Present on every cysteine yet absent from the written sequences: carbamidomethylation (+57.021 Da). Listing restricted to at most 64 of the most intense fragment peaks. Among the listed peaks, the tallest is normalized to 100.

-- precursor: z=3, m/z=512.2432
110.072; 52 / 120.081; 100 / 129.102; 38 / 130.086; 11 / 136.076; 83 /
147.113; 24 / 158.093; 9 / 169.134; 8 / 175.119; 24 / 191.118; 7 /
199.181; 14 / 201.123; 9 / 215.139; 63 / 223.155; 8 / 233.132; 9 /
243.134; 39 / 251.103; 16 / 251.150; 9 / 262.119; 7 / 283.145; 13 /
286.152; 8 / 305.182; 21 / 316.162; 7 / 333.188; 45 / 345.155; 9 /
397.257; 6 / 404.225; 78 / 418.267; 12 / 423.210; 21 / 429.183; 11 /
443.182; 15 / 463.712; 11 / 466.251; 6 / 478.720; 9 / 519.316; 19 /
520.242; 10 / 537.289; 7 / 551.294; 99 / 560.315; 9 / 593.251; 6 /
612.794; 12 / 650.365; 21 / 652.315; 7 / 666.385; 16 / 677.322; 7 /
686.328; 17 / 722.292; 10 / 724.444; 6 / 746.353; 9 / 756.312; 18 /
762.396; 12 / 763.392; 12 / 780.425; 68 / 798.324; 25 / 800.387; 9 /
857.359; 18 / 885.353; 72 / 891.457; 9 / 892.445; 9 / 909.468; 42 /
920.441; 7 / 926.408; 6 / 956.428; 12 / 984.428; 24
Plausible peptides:
1. YFRCEEVFAGTR: 0.99
PTMs: only the fixed ones; Elemental formula: C68H99N19O20S; Monoisotopic mass: 1533.7034 Da; Mass error: +2.8 ppm; Bond coverage: 8 of 11
What each peak is: 120.081: Imm-F; 551.294: y5; 136.076: Imm-Y; 404.225: y4; 885.353: b6; 333.188: y3; 984.428: b7; 175.119: y1; 650.365: y6; 756.312: b5; 857.359: a6; 686.328: y11++; 443.182: b6++; 283.145: a2; 612.794: y10++; 956.428: a7; 158.093: y1-NH3; 677.322: y11-H2O++; 316.162: y3-NH3; 593.251: b9-NH3++

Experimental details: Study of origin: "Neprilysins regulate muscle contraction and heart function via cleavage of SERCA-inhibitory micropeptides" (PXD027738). organism=Drosophila melanogaster. Recorded for this sample: material: third instar larvae; genotype: mef2-Gal4 > UAS-Nep4A::roGFP (muscle overexpression of GFP-tagged Nep4); treatment: bait: Nep4A::roGFP; extract: anti-GFP pull-down, on-bead tryptic digest. Digestion was done with trypsin. Instrument of acquisition: Q Exactive.